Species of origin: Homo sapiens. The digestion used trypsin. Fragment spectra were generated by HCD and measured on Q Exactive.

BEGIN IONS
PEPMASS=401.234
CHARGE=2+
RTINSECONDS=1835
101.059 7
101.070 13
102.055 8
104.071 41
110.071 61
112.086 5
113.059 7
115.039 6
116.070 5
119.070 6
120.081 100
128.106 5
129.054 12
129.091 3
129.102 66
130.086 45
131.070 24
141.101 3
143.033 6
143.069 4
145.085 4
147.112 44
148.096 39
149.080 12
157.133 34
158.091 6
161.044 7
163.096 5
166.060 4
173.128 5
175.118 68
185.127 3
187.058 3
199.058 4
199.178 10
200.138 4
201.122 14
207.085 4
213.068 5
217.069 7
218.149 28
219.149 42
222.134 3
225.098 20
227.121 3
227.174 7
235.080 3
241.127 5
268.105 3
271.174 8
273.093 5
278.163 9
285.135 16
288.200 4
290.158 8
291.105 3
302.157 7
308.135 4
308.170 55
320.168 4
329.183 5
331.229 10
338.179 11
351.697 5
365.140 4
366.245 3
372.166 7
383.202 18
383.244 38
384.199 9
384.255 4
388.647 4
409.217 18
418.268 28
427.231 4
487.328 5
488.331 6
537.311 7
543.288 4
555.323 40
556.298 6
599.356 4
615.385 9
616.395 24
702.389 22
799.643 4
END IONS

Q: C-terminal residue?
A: That is lysine (K).

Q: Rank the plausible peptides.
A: VFHSLAK, probability 0.99

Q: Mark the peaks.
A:
120.081	immonium F
129.102	y1-H2O
110.071	immonium H
130.086	y1-NH3
147.112	y1
219.149	a2
555.323	y5
218.149	y2
418.268	y4
702.389	y6
409.217	int HSLA
201.122	y2-NH3
338.179	int HSL
331.229	y3
384.199	b3
278.163	y5++
537.311	y5-H2O
372.166	int FHS
351.697	y6++
200.138	y2-H2O
320.168	int HSL-H2O

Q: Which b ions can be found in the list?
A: b3.

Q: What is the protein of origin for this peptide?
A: Cholesteryl ester transfer protein (CETP, P11597), residues 286 to 292.